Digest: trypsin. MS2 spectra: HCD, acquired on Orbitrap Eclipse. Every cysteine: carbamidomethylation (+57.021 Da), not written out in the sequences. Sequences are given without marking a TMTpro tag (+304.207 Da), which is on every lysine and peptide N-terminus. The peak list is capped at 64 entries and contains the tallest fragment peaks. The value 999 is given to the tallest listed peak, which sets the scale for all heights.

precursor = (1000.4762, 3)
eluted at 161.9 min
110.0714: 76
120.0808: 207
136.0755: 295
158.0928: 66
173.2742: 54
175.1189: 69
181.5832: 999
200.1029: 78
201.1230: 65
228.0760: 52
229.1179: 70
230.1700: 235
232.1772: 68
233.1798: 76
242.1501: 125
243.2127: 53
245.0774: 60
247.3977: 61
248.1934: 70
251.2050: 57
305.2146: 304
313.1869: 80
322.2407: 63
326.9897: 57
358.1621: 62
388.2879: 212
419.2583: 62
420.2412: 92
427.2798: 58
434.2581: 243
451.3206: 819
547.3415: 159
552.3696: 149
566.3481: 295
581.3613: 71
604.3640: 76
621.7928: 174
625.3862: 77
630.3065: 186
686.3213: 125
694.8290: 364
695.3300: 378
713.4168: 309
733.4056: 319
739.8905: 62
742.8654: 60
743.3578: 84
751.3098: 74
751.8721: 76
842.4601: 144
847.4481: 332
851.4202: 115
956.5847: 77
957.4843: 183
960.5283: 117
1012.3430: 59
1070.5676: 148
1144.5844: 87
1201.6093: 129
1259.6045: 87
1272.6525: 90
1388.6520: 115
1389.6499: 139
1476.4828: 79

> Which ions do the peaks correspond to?
y1 451.3206; b5 847.4481; b4 733.4056; y3 713.4168; intact tag 305.2146; y2 566.3481; b1 434.2581; immonium F 120.0808; y5 957.4843; b2 547.3415; y6 1070.5676; y4 842.4601; b10-H3PO4 iso1 1389.6499; y7 1201.6093; b6 960.5283; b10-H3PO4 1388.6520; y8 1272.6525; b8-H3PO4 1144.5844; b9-H3PO4 1259.6045; LQA internal 313.1869; b3 604.3640; DEL internal 358.1621

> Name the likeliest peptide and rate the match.
* ELGENLS(ph)DDELQAMIDEFDK (firm)

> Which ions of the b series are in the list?
b1, b2, b3, b4, b5 and b6.

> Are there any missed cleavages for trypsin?
The peptide contains none.